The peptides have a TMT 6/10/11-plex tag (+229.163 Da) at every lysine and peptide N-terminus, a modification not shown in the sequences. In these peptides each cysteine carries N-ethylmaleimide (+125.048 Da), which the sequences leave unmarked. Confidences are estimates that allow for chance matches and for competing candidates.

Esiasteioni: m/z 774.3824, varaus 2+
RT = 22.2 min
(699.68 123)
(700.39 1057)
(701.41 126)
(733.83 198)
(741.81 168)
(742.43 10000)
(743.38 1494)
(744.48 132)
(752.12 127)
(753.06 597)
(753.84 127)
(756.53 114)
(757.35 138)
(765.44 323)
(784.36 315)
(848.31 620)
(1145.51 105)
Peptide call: NLQDAM(ox)QVCR
Confidence in the match: 60%
Annotated peaks: 700.39 (b4); 701.41 (b4 isotope); 765.44 (prec-H2O^2); 848.31 (y6)

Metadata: Organism: Mus musculus. The proteins underwent trypsin digestion. Spectra from LTQ Orbitrap Velos, fragmentation method CID. Fragment m/z values are accurate only to about 0.5.